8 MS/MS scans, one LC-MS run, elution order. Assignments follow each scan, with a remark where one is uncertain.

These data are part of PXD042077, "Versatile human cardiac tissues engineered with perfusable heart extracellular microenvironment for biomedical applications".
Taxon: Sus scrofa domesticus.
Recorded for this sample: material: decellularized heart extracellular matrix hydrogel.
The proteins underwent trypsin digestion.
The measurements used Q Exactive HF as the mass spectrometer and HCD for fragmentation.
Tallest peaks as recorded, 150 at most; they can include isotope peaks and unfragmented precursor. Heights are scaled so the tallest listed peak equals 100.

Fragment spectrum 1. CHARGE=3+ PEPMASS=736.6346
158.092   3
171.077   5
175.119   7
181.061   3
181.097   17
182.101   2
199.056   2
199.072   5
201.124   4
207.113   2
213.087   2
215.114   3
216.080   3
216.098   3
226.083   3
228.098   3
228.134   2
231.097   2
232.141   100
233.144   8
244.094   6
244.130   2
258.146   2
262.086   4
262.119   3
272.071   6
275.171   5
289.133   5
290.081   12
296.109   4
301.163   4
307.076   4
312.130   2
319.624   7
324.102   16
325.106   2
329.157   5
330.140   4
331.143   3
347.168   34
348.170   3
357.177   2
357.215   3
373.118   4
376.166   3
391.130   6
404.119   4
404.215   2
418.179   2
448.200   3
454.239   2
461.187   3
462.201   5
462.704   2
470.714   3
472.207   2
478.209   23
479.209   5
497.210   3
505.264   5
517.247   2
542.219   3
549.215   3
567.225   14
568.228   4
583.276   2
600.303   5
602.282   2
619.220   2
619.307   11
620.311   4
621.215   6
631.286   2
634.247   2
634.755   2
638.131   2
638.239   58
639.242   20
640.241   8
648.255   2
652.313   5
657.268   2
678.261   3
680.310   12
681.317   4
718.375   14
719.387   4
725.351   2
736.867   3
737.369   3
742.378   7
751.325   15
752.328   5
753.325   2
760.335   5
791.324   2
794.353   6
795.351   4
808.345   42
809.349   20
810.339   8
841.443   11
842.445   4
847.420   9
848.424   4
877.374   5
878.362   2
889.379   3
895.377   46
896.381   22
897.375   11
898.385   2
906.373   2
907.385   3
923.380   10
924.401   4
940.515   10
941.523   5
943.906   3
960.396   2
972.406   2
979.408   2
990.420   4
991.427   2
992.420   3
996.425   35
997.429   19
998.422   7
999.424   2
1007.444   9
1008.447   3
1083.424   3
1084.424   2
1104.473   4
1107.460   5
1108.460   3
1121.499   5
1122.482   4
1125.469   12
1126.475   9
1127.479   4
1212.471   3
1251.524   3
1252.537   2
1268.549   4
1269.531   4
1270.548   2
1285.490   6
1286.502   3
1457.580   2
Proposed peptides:
  YC(+57.02)KDINEC(+57.02)ETSGIC(+57.02)MN(+0.98)GR, probability 99%
Modified residues: carbamidomethylation on C2, carbamidomethylation on C8, carbamidomethylation on C14 and deamidation on N16 | Formula: C86H138N26O34S4 | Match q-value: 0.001
Fragment assignments: y1 175.119, y2 232.141, y3 347.168, y4 478.209, y5 638.239, y5++ 319.624, y6 751.325, y6++ 376.166, y7 808.345, y8 895.377, y9 996.425, y10 1125.469, y11 1285.490, b2 324.102, b4 567.225, b5 680.310, b6 794.353, b7++ 462.201, b8 1083.424, b8++ 542.219, b9 1212.471, b10++ 657.268, b12 1457.580, y1-NH3 158.092, y2-NH3 215.114, y3-H2O 329.157, y3-NH3 330.140, y4-NH3 461.187, y4-NH3++ 231.097, y5-NH3 621.215, y7-NH3 791.324, y8-H2O 877.374, y9-NH3 979.408, y10-H2O 1107.460, y11-H2O++ 634.247, b4-H2O 549.215, b7-NH3 906.373, b10-H2O++ 648.255, a2 296.109, a5 652.313, internal NE-CO 216.098, internal NE-H2O 226.083, internal IN 228.134, internal NE 244.094, internal KD 244.130, internal SGI 258.146, internal EC(+57.02)-CO 262.086, internal EC(+57.02)-H2O 272.071, internal C(+57.02)K 289.133, internal EC(+57.02) 290.081, internal GIC(+57.02) 331.143, internal INE 357.177, internal KDI 357.215, internal C(+57.02)ET-H2O 373.118, internal C(+57.02)ET 391.130, internal SGIC(+57.02) 418.179, internal DINE 472.207, internal C(+57.02)KDI 517.247, y2 isotope 233.144, b2 isotope 325.106, y3 isotope 348.170, b7++ isotope 462.704, y4 isotope 479.209, b4 isotope 568.228, y5 isotope 639.242, y5 2nd isotope 640.241, b5 isotope 681.317, y6 isotope 752.328, y6 2nd isotope 753.325, b6 isotope 795.351, y7 isotope 809.349, y8 isotope 896.381, y9 isotope 997.429, b8 isotope 1084.424, y10-H2O isotope 1108.460, y10 isotope 1126.475, y10 2nd isotope 1127.479, y11 isotope 1286.502

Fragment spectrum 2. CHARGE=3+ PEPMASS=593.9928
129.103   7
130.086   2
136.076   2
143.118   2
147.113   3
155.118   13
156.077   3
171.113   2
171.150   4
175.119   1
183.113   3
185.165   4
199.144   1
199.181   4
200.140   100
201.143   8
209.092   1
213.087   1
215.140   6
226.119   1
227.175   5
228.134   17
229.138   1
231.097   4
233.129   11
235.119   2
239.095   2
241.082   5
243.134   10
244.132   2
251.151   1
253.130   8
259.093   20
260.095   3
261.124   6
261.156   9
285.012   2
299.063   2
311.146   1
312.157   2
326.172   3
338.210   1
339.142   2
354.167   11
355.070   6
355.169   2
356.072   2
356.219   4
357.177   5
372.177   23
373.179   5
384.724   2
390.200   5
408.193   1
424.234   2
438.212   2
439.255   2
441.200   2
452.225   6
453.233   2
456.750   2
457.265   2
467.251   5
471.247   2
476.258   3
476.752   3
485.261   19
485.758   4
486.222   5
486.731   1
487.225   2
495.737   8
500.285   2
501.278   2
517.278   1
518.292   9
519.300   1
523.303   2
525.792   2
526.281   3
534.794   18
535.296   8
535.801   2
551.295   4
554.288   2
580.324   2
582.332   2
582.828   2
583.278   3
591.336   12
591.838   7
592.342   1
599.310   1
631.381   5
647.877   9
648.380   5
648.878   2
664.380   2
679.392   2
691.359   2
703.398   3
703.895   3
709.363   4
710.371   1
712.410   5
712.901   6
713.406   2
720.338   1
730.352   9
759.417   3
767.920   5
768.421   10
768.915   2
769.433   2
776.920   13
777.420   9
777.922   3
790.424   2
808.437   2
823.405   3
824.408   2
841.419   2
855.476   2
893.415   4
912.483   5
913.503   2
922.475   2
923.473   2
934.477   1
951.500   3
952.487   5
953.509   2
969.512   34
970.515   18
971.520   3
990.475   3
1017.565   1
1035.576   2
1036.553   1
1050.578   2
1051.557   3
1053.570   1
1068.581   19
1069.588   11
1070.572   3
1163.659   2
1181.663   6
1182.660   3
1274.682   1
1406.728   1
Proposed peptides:
  (+57.02)-GLEELLVGGSHLKENK, probability 70%
Fragment assignments: y1 147.113, y2 261.156, y3 390.200, y4 518.292, y5 631.381, y6++ 384.724, y7 855.476, y8 912.483, y8++ 456.750, y9 969.512, y9++ 485.261, y10 1068.581, y10++ 534.794, y11 1181.663, y11++ 591.336, y12++ 647.877, y14++ 776.920, b2 228.134, b3 357.177, b4 486.222, b5 599.310, y1-H2O 129.103, y1-NH3 130.086, y2-NH3 244.132, y4-H2O 500.285, y9-H2O 951.500, y9-NH3 952.487, y9-H2O++ 476.258, y9-NH3++ 476.752, y10-H2O 1050.578, y10-NH3 1051.557, y10-H2O++ 525.792, y10-NH3++ 526.281, y11-H2O 1163.659, y11-H2O++ 582.332, y13-H2O++ 703.398, y14-H2O++ 767.920, a2 200.140, internal LL-CO 199.181, internal LE-CO 215.140, internal LL 227.175, internal EE-CO 231.097, internal EE-H2O 241.082, internal LE 243.134, internal HL 251.151, internal EE 259.093, internal ELL-H2O 338.210, internal GGSH 339.142, internal LEE-H2O 354.167, internal ELL 356.219, internal LEE 372.177, a2 isotope 201.143, b2 isotope 229.138, internal EE isotope 260.095, internal LEE-H2O isotope 355.169, internal LEE isotope 373.179, y9++ isotope 485.758, b4 isotope 487.225, y4 isotope 519.300, y10++ isotope 535.296, y10++ 2nd isotope 535.801, y11-H2O++ isotope 582.828, y11++ isotope 591.838, y11++ 2nd isotope 592.342, y12++ isotope 648.380, y12++ 2nd isotope 648.878, y13-H2O++ isotope 703.895, y14-H2O++ isotope 768.421, y14++ isotope 777.420, y14++ 2nd isotope 777.922, y9 isotope 970.515, y9 2nd isotope 971.520, y10 isotope 1069.588, y11 isotope 1182.660

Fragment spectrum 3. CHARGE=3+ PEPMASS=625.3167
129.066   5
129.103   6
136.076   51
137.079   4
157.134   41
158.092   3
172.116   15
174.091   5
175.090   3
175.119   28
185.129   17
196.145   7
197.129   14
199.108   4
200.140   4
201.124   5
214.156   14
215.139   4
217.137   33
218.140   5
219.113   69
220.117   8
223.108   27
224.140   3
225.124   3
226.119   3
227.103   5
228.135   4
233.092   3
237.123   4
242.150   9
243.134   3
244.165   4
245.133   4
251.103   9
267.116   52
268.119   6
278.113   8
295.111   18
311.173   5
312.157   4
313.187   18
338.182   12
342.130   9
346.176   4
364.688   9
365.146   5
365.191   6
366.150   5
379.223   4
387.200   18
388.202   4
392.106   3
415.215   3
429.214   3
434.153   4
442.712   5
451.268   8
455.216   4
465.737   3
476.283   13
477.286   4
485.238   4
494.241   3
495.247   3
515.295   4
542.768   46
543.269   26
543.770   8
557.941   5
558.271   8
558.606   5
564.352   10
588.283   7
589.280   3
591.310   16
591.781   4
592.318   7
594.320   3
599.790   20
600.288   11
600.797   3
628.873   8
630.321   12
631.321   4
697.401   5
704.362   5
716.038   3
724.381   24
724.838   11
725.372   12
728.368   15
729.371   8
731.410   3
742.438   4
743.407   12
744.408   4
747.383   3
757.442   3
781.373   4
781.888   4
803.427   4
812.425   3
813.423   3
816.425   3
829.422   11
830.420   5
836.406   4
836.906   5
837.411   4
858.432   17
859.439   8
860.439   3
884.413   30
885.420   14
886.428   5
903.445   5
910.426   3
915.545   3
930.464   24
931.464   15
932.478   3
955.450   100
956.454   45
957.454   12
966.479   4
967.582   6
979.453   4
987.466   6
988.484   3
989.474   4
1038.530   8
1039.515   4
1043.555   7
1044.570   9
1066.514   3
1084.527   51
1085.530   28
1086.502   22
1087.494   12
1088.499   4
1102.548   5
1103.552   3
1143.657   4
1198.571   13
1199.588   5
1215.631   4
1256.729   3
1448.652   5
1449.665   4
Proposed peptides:
  AIQISYNPEDLS(+27.99)KPDR, probability 90%
Modified residues: formylation on S12 | Formula: C81H128N22O29 | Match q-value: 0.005
Fragment assignments: y1 175.119, y3 387.200, y4 515.295, y5 630.321, y6 743.407, y7 858.432, y8++ 494.241, y9 1084.527, y9++ 542.768, y10 1198.571, y10++ 599.790, y12++ 724.838, y13++ 781.373, b2 185.129, b3 313.187, y1-NH3 158.092, y8-H2O++ 485.238, y9-H2O 1066.514, y14-H2O++ 836.406, a2 157.134, internal PED 342.130, internal SYN 365.146, internal PEDL 455.216, imm Y 136.076, imm Y isotope 137.079, y3 isotope 388.202, y9++ isotope 543.269, y9++ 2nd isotope 543.770, y10++ isotope 600.288, y5 isotope 631.321, y6 isotope 744.408, y14-H2O++ isotope 836.906, y14-H2O++ 2nd isotope 837.411, y7 isotope 859.439, y7 2nd isotope 860.439, y9 isotope 1085.530

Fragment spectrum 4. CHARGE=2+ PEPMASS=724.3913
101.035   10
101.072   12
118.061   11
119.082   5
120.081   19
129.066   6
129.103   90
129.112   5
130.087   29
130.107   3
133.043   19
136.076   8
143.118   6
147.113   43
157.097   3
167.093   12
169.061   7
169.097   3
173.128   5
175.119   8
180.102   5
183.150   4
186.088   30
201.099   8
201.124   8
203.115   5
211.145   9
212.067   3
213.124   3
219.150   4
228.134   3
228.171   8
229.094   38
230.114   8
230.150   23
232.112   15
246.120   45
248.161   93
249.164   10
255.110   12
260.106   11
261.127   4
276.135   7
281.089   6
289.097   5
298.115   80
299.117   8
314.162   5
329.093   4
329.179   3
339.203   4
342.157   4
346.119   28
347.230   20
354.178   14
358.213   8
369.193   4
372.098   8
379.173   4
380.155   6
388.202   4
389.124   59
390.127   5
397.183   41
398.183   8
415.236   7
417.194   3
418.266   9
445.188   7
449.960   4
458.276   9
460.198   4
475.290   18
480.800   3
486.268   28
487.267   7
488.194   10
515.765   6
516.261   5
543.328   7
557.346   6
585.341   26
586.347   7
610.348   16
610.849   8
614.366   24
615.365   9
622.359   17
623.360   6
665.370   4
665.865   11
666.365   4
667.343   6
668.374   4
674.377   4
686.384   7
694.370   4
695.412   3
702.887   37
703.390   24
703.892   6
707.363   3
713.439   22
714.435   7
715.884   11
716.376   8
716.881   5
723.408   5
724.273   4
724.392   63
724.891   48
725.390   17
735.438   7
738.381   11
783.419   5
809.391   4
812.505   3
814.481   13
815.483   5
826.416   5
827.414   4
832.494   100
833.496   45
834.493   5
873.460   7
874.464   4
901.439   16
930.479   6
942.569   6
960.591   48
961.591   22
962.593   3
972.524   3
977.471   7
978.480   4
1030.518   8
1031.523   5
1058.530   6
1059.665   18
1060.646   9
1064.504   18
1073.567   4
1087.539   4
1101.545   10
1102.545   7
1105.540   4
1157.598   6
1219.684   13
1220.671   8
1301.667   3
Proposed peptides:
  (+43.01)-GQC(+57.02)VKPLFGAVTK, probability 90%
Modified residues: carbamylation on the N-terminus and carbamidomethylation on C3 | Formula: C64H106N18O18S | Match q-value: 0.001
Fragment assignments: y1 147.113, y2 248.161, y3 347.230, y4 418.266, y5 475.290, y6 622.359, y7 735.438, y8 832.494, y9 960.591, y9++ 480.800, y10 1059.665, y11 1219.684, y11++ 610.348, y12++ 674.377, b1 101.035, b2 229.094, b3 389.124, b4 488.194, b7 826.416, b9 1030.518, b9++ 515.765, b10 1101.545, b12 1301.667, y1-H2O 129.103, y1-NH3 130.087, y2-H2O 230.150, y8-H2O 814.481, y9-H2O 942.569, y12-H2O++ 665.370, y12-NH3++ 665.865, b2-NH3 212.067, b3-NH3 372.098, b7-NH3 809.391, a2 201.099, a4 460.198, precursor-NH3++ 715.884, precursor++ 724.392, internal GA 129.066, internal VT-CO 173.128, internal PL-CO 183.150, internal VT 201.124, internal PL 211.145, internal GAV 228.134, internal VK 228.171, internal C(+57.02)V-CO 232.112, internal C(+57.02)V 260.106, internal FGA 276.135, internal QC(+57.02) 289.097, internal PLF 358.213, internal C(+57.02)VK 388.202, internal PLFG 415.236, internal QC(+57.02)VK 516.261, internal PLFGAV 585.341, imm Q 101.072, imm F 120.081, imm C(cam) 133.043, y1-H2O isotope 130.107, y2 isotope 249.164, b3 isotope 390.127, internal PLFGAV isotope 586.347, y11++ isotope 610.849, y6 isotope 623.360, y12-NH3++ isotope 666.365, precursor++ isotope 724.891, precursor++ 2nd isotope 725.390, y8-H2O isotope 815.483, b7 isotope 827.414, y8 isotope 833.496, y8 2nd isotope 834.493, y9 isotope 961.591, y9 2nd isotope 962.593, b9 isotope 1031.523, b10 isotope 1102.545

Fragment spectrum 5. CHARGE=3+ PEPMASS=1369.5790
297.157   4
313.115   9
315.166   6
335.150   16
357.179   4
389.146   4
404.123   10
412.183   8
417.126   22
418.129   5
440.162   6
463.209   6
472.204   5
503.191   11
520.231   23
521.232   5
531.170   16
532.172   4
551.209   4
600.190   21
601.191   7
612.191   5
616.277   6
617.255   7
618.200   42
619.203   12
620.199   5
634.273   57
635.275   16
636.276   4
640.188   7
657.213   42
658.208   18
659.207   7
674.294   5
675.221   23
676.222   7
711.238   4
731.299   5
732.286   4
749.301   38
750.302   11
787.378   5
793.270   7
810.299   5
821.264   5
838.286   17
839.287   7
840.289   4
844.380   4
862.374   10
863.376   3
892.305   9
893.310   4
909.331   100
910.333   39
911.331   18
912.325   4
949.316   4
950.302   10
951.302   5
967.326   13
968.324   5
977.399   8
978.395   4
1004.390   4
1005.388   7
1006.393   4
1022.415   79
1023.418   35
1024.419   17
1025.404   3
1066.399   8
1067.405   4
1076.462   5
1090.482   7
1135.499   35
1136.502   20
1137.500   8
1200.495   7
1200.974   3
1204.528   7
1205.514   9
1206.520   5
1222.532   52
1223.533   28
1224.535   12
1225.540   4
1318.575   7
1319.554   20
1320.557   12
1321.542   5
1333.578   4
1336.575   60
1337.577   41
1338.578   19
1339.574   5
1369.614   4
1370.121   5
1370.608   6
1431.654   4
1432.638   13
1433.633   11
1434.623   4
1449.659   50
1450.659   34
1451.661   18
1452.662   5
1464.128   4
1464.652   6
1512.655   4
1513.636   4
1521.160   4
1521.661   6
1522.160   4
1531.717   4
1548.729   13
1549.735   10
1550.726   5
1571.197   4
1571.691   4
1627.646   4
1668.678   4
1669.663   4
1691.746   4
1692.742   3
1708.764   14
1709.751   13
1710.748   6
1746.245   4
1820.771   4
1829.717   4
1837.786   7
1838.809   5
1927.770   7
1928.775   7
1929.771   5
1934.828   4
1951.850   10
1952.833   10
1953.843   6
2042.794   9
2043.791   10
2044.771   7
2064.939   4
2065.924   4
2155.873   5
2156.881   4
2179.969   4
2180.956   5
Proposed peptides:
  C(+39.99)IC(+57.02)NSGYEVDSTGKNC(+57.02)VDINEC(+57.02)VLNSLLC(+57.02)DNGQC(+57.02)R, probability 75%
Fragment assignments: y2 335.150, y3 463.209, y4 520.231, y5 634.273, y6 749.301, y7 909.331, y8 1022.415, y9 1135.499, y10 1222.532, y11 1336.575, y12 1449.659, y13 1548.729, y14 1708.764, y15 1837.786, y16 1951.850, y17 2064.939, y18 2179.969, y18++ 1090.482, y26++ 1521.160, b3 417.126, b4 531.170, b5 618.200, b6 675.221, b7 838.286, b8 967.326, b9 1066.399, b15 1668.678, b17 1927.770, b18 2042.794, b19 2155.873, y7-NH3 892.305, y8-NH3 1005.388, y10-H2O 1204.528, y10-NH3 1205.514, y11-H2O 1318.575, y11-NH3 1319.554, y12-H2O 1431.654, y12-NH3 1432.638, y14-NH3 1691.746, y15-NH3 1820.771, y16-NH3 1934.828, y26-NH3++ 1512.655, b5-H2O 600.190, b6-H2O 657.213, b7-NH3 821.264, b8-H2O 949.316, b8-NH3 950.302, internal LNS-H2O 297.157, internal LNS 315.166, internal INE 357.179, internal EC(+57.02)V 389.146, internal NEC(+57.02) 404.123, internal DINE 472.204, internal NEC(+57.02)V 503.191, b3 isotope 418.129, y4 isotope 521.232, b4 isotope 532.172, b5-H2O isotope 601.191, b5 isotope 619.203, y5 isotope 635.275, y5 2nd isotope 636.276, b6 isotope 676.222, y6 isotope 750.302, b7 isotope 839.287, b7 2nd isotope 840.289, y7-NH3 isotope 893.310, y7 isotope 910.333, y7 2nd isotope 911.331, b8-NH3 isotope 951.302, b8 isotope 968.324, y8-NH3 isotope 1006.393, y8 isotope 1023.418, y8 2nd isotope 1024.419, b9 isotope 1067.405, y9 isotope 1136.502, y9 2nd isotope 1137.500, y10-NH3 isotope 1206.520, y10 isotope 1223.533, y10 2nd isotope 1224.535, y10 3rd isotope 1225.540, y11-NH3 isotope 1320.557, y11 isotope 1337.577, y11 2nd isotope 1338.578, y11 3rd isotope 1339.574, y12-NH3 isotope 1433.633, y12 isotope 1450.659, y12 2nd isotope 1451.661, y12 3rd isotope 1452.662, y26++ isotope 1521.661, y26++ 2nd isotope 1522.160, y13 isotope 1549.735, y13 2nd isotope 1550.726, y14-NH3 isotope 1692.742, b17 isotope 1928.775, b17 2nd isotope 1929.771, b18 isotope 2043.791, b19 isotope 2156.881, y18 isotope 2180.956

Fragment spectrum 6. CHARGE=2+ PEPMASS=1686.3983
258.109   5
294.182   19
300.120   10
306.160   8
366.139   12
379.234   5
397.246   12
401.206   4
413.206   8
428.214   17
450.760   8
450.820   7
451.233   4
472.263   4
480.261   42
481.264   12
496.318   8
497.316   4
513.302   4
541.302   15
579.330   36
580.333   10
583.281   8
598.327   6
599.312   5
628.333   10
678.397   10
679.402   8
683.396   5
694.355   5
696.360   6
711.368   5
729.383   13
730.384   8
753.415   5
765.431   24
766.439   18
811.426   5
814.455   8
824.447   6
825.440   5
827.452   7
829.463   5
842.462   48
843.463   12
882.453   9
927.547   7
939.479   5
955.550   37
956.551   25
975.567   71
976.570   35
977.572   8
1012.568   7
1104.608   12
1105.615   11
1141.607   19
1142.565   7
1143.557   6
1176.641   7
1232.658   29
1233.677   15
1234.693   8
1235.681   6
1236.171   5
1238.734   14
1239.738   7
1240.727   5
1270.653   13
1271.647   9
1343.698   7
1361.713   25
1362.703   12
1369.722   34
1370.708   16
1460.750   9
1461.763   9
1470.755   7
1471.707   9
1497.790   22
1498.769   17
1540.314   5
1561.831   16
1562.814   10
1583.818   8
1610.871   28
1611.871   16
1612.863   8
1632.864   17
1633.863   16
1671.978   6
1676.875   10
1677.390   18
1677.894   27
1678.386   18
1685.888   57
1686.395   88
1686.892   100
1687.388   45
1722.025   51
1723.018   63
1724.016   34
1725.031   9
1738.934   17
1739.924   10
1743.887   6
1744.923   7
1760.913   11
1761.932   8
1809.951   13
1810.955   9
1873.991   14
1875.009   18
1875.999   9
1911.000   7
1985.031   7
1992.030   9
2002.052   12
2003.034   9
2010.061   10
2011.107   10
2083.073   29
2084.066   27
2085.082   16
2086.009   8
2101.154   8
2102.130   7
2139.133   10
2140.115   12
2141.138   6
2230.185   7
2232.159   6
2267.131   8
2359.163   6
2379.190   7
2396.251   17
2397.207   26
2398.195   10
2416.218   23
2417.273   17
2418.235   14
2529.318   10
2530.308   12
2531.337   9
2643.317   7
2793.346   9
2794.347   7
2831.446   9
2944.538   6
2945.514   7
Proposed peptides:
  KPSDISTIIGEEVQLQATVEGAEPISVVWFK at M+1, probability 99%
Modified residues: none | Formula: C153H244N36O49 | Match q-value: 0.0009
Fragment assignments: y2 294.182, y3 480.261, y4 579.330, y5 678.397, y6 765.431, y8 975.567, y9 1104.608, y11 1232.658, y12 1361.713, y13 1460.750, y14 1561.831, y15 1632.864, y16 1760.913, y17 1873.991, y18 2002.052, y19 2101.154, y20 2230.185, y22 2416.218, y23 2529.318, b4 428.214, b5 541.302, b6 628.333, b7 729.383, b8 842.462, b9 955.550, b10 1012.568, b11 1141.607, b12 1270.653, b13 1369.722, b14 1497.790, b15 1610.871, b16 1738.934, b17 1809.951, b18 1911.000, b19 2010.061, b20 2139.133, b23 2396.251, y12-H2O 1343.698, y16-NH3 1743.887, y18-NH3 1985.031, b7-H2O 711.368, b8-H2O 824.447, b8-NH3 825.440, b19-H2O 1992.030, b23-NH3 2379.190, a5 513.302, a9 927.547, precursor-H2O++ 1676.875, precursor++ 1685.888, internal EGA 258.109, internal PSD 300.120, internal PISV 397.246, internal ATVE 401.206, internal PSDI 413.206, y3 isotope 481.264, y4 isotope 580.333, y5 isotope 679.402, b7 isotope 730.384, y6 isotope 766.439, b8 isotope 843.463, b9 isotope 956.551, y8 isotope 976.570, y8 2nd isotope 977.572, y9 isotope 1105.615, b12 isotope 1271.647, y13 isotope 1461.763, b15 isotope 1611.871, b15 2nd isotope 1612.863, y15 isotope 1633.863, precursor-H2O++ isotope 1677.390, precursor-H2O++ 2nd isotope 1677.894, precursor-H2O++ 3rd isotope 1678.386, precursor++ isotope 1686.395, precursor++ 2nd isotope 1686.892, precursor++ 3rd isotope 1687.388, b16 isotope 1739.924, b17 isotope 1810.955, y17 isotope 1875.009, y17 2nd isotope 1875.999, y23 isotope 2530.308

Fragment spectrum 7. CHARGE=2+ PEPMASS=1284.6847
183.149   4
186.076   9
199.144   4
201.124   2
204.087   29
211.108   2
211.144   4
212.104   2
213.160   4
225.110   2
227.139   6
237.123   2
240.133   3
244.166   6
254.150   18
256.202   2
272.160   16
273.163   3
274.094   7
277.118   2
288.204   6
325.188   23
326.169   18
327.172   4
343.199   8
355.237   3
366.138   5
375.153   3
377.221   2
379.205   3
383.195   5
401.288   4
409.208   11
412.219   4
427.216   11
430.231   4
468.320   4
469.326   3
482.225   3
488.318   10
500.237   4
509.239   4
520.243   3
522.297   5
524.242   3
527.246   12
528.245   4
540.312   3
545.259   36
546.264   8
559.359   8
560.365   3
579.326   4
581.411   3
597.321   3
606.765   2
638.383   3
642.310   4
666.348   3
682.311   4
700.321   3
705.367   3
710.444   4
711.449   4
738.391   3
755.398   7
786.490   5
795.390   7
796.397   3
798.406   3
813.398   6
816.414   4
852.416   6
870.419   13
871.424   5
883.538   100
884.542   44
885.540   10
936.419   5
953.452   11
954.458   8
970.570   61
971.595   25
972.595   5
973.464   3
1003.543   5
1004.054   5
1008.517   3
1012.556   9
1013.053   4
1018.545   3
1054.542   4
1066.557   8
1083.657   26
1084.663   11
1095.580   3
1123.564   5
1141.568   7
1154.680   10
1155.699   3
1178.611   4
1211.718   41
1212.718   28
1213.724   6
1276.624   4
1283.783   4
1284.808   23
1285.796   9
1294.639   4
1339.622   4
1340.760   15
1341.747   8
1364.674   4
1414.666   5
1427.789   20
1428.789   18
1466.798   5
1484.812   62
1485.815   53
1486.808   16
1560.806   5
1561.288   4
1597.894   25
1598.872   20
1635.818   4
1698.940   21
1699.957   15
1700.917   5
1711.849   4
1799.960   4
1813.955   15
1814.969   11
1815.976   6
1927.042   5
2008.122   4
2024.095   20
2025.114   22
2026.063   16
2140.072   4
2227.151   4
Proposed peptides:
  (+57.02)-LTASDPLDTLGSEGALSPGGLASLLR, probability 70%
Fragment assignments: y2 288.204, y3 401.288, y4 488.318, y5 559.359, y8 786.490, y9 883.538, y10 970.570, y11 1083.657, y12 1154.680, y13 1211.718, y14 1340.760, y15 1427.789, y16 1484.812, y17 1597.894, y18 1698.940, y19 1813.955, y20 1927.042, y21 2024.095, y21++ 1012.556, b2 272.160, b3 343.199, b4 430.231, b5 545.259, b6 642.310, b7 755.398, b8 870.419, b11 1141.568, b14 1414.666, y7-H2O 711.449, y16-H2O 1466.798, y21-H2O++ 1003.543, b2-H2O 254.150, b3-H2O 325.188, b4-H2O 412.219, b5-H2O 527.246, b8-H2O 852.416, b9-H2O 953.452, b10-H2O 1066.557, b11-H2O 1123.564, b13-H2O 1339.622, a2 244.166, internal PL-CO 183.149, internal LS 201.124, internal PL 211.144, internal PGG 212.104, internal DPL 326.169, internal TASD 375.153, internal PLDT 427.216, internal PLDTLG 597.321, b2 isotope 273.163, internal DPL isotope 327.172, b5-H2O isotope 528.245, b5 isotope 546.264, y5 isotope 560.365, b8 isotope 871.424, y9 isotope 884.542, y9 2nd isotope 885.540, b9-H2O isotope 954.458, y21++ isotope 1013.053, y11 isotope 1084.663, y13 isotope 1212.718, y13 2nd isotope 1213.724, y15 isotope 1428.789, y16 isotope 1485.815, y16 2nd isotope 1486.808, y18 isotope 1699.957, y19 isotope 1814.969, y19 2nd isotope 1815.976, y21 isotope 2025.114

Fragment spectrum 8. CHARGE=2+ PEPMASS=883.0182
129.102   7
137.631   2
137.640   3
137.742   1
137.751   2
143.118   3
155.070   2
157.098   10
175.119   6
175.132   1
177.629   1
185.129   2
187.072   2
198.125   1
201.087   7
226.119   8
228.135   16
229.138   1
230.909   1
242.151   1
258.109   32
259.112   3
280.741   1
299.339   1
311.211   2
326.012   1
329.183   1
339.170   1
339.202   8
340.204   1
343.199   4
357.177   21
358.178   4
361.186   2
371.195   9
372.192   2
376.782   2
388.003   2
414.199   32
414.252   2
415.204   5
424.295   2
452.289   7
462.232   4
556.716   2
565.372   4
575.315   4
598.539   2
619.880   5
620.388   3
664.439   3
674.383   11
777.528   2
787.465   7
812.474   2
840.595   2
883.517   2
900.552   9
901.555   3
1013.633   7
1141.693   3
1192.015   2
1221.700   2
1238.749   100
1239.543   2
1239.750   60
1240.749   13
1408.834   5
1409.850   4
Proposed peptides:
  (+43.01)-IAEGIPQLLIVLTADR, probability 90%
Modified residues: carbamylation on the N-terminus | Formula: C79H137N21O24 | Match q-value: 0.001
Fragment assignments: y1 175.119, y3 361.186, y4 462.232, y5 575.315, y6 674.383, y7 787.465, y8 900.552, y9 1013.633, y10 1141.693, y11 1238.749, y11++ 619.880, b1 157.098, b2 228.135, b3 357.177, b4 414.199, b3-H2O 339.170, a1 129.102, a3 329.183, internal EG 187.072, internal PQ-CO 198.125, internal AE 201.087, internal PQ 226.119, internal QL 242.151, internal AEG 258.109, internal IPQ 339.202, internal AEGI 371.195, internal IPQL 452.289, internal PQLLI 565.372, internal PQLLIV 664.439, b2 isotope 229.138, internal AEG isotope 259.112, internal IPQ isotope 340.204, b3 isotope 358.178, b4 isotope 415.204, y8 isotope 901.555, y11 isotope 1239.750, y11 2nd isotope 1240.749